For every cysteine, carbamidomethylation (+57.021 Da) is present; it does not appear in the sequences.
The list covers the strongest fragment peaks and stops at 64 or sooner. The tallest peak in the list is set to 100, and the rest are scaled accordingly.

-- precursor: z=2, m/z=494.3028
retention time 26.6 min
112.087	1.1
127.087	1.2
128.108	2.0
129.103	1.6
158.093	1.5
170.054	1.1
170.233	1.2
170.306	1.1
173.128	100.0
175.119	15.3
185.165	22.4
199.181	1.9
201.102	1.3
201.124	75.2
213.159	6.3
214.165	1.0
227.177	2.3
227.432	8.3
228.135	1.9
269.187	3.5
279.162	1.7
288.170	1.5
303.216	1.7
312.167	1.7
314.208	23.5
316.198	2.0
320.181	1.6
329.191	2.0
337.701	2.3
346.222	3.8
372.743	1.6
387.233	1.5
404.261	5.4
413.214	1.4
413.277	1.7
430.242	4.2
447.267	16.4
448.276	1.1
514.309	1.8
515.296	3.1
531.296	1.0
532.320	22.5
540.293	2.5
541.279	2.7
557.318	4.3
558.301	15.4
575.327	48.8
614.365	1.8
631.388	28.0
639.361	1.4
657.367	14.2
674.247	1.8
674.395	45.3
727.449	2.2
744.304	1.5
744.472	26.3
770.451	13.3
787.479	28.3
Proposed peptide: SLLVQTK(carb)R - high, 90%
PTMs: carbamylation on K7; Intensity explained: 77%; Backbone bonds with an ion: 6 of 7; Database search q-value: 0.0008; Protein match: Large ribosomal subunit protein uL3 (RPL3, P39023); Observed mass: 986.591 Da
Assigned peaks:
112.087	1.1 immonium R-NH3
127.087	1.2 none
128.108	2.0 none
129.103	1.6 none
158.093	1.5 y1-NH3+
170.054	1.1 none
170.233	1.2 none
170.306	1.1 none
173.128	100.0 a2+
175.119	15.3 y1+
185.165	22.4 internal-LV-CO
199.181	1.9 internal-LL-CO
201.102	1.3 none
201.124	75.2 b2+
213.159	6.3 internal-LV
214.165	1.0 none
227.177	2.3 internal-LL
227.432	8.3 none
228.135	1.9 internal-VQ
269.187	3.5 none
279.162	1.7 y4-H2O++
288.170	1.5 y4++
303.216	1.7 none
312.167	1.7 none
314.208	23.5 b3+
316.198	2.0 none
320.181	1.6 none
329.191	2.0 y2-NH3+
337.701	2.3 y5++
346.222	3.8 y2+
372.743	1.6 none
387.233	1.5 none
404.261	5.4 none
413.214	1.4 none
413.277	1.7 b4+
430.242	4.2 y3-NH3+
447.267	16.4 y3+
448.276	1.1 none
514.309	1.8 none
515.296	3.1 none
531.296	1.0 none
532.320	22.5 none
540.293	2.5 none
541.279	2.7 none
557.318	4.3 y4-H2O+
558.301	15.4 y4-NH3+
575.327	48.8 y4+
614.365	1.8 none
631.388	28.0 none
639.361	1.4 none
657.367	14.2 y5-NH3+
674.247	1.8 none
674.395	45.3 y5+
727.449	2.2 none
744.304	1.5 none
744.472	26.3 none
770.451	13.3 y6-NH3+
787.479	28.3 y6+

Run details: Sample origin: Homo sapiens. The sample: strain: HEK293T; material: cells; genotype: nuclear polyG-EGFP overexpression; treatment: transfection with polyG-EGFP plasmid; time: 48 hours post transfection; extract: purified sarcosyl-insoluble inclusion fraction. The proteins were cleaved with trypsin. Instrument and fragmentation method: timsTOF Pro, HCD.